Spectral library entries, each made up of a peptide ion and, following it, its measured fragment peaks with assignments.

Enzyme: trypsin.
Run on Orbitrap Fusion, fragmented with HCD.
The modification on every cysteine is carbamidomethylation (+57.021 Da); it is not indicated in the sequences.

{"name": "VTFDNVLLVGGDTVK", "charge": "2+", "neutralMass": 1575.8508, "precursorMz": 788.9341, "mz": [120.081, 129.102, 130.086, 136.076, 147.113, 157.133, 169.097, 169.134, 173.128, 173.392, 175.119, 183.113, 186.087, 201.124, 214.119, 232.092, 233.132, 247.144, 251.068, 261.126, 273.119, 327.167, 327.202, 329.145, 332.164, 345.177, 347.228, 349.182, 351.167, 369.177, 377.145, 412.183, 448.217, 504.318, 519.275, 532.239, 543.223, 559.250, 560.234, 566.255, 576.299, 577.257, 621.548, 659.306, 675.367, 708.364, 733.419, 757.417, 760.373, 772.383, 803.439, 847.400, 901.532, 945.569, 946.469, 994.469, 1000.609, 1081.504, 1093.531, 1114.645, 1117.621, 1229.672, 1246.659, 1376.747], "rel": [460, 258, 143, 338, 200, 140, 133, 117, 337, 203, 220, 134, 165, 364, 129, 109, 364, 113, 197, 242, 210, 129, 121, 126, 243, 143, 110, 141, 132, 114, 179, 113, 133, 241, 114, 114, 112, 156, 178, 140, 825, 133, 110, 147, 613, 126, 163, 116, 506, 118, 124, 311, 999, 109, 135, 126, 134, 226, 178, 133, 142, 334, 130, 156], "ann": ["imm. F", "y1-H2O", "y1-NH3", "", "y1", "", "", "", "a2", "", "", "b2-H2O", "", "b2", "internal NV", "", "", "", "", "", "", "", "internal NVL", "internal DNV", "", "", "y3", "", "", "", "internal FDN", "", "", "", "y5", "", "", "b5-H2O", "b5-NH3", "", "y6", "b5", "", "b6-NH3", "y7", "", "", "", "", "b7-NH3", "", "", "y9", "", "", "", "y10", "", "", "y11", "", "y12", "", "y13"]}
How sure: near certain

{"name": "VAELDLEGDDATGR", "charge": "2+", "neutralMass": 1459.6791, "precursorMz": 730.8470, "mz": [129.102, 136.076, 143.118, 147.113, 171.113, 171.149, 173.092, 173.391, 175.119, 185.128, 185.165, 187.144, 197.128, 201.087, 201.123, 213.159, 214.155, 215.139, 216.098, 225.123, 229.118, 232.140, 243.134, 272.161, 300.155, 314.171, 333.188, 340.151, 342.202, 358.161, 400.256, 404.225, 411.186, 413.239, 416.215, 425.239, 429.197, 467.220, 501.276, 510.256, 519.253, 528.266, 542.282, 613.358, 622.840, 629.793, 634.281, 641.348, 657.307, 676.833, 691.300, 721.881, 802.332, 811.360, 820.343, 857.446, 933.426, 1030.444, 1031.441, 1048.453, 1161.538, 1272.564, 1290.585, 1361.606], "rel": [71, 60, 323, 45, 614, 44, 45, 38, 67, 39, 43, 42, 115, 175, 57, 44, 64, 138, 47, 73, 95, 92, 85, 55, 702, 130, 87, 156, 61, 194, 74, 243, 42, 88, 62, 37, 147, 51, 249, 63, 202, 180, 71, 37, 103, 41, 105, 57, 43, 53, 999, 38, 99, 42, 871, 48, 641, 38, 49, 862, 383, 47, 157, 60], "ann": ["", "", "a2", "", "b2", "", "internal AT", "", "y1", "", "", "", "", "internal AE", "internal LD-CO", "", "", "internal EL-CO", "", "internal EL-H2O", "internal LD", "y2", "internal EL", "a3", "b3", "internal AEL", "y3", "internal ELD-H2O", "internal LDL", "internal ELD", "", "y4", "", "b4", "", "", "internal AELD", "y9^2", "", "b5-H2O", "y5", "b5", "", "a6", "", "", "y6", "b6", "", "", "y7", "", "y8-H2O", "", "y8", "", "y9", "y10-H2O", "", "y10", "y11", "y12-H2O", "y12", "y13"]}
How sure: near certain

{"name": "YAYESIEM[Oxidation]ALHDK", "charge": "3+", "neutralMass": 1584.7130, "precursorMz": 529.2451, "mz": [120.081, 126.055, 129.102, 130.086, 136.076, 143.118, 147.112, 163.087, 169.134, 171.113, 173.128, 173.386, 175.119, 185.092, 185.165, 191.118, 197.128, 199.180, 201.123, 207.113, 215.139, 217.082, 227.175, 235.108, 251.066, 253.093, 262.118, 262.139, 265.119, 276.537, 293.113, 325.188, 365.683, 380.145, 398.171, 399.199, 428.530, 454.300, 488.734, 494.215, 505.230, 512.281, 539.260, 583.321, 585.776, 587.262, 604.306, 659.373, 664.339, 666.354, 676.815, 712.330, 730.353, 760.460, 795.397, 859.396, 869.472, 957.465, 995.517, 1059.511, 1077.502, 1078.520, 1119.939, 1124.546], "rel": [229, 40, 109, 54, 999, 46, 81, 56, 37, 47, 113, 81, 62, 43, 36, 58, 47, 71, 54, 492, 78, 52, 52, 201, 39, 50, 48, 71, 150, 36, 138, 37, 43, 90, 37, 127, 37, 37, 43, 37, 54, 38, 81, 51, 55, 53, 44, 36, 39, 40, 55, 55, 79, 40, 98, 130, 66, 36, 99, 153, 46, 42, 37, 37], "ann": ["", "", "y1-H2O", "y1-NH3", "imm. Y", "", "y1", "", "", "", "internal SI-CO", "", "", "", "", "", "", "", "internal SI", "a2", "", "internal ES", "", "b2", "", "internal HD", "", "y2", "internal YE-CO", "", "internal YE", "", "y6^2", "internal YES", "b3", "y3", "", "", "", "", "", "y4", "", "y5", "y10-H2O^2", "", "", "", "", "y6-CH4SO", "", "", "y6", "", "y7-CH4SO", "y7", "", "", "y9-CH4SO", "y9", "", "", "", ""]}
How sure: near certain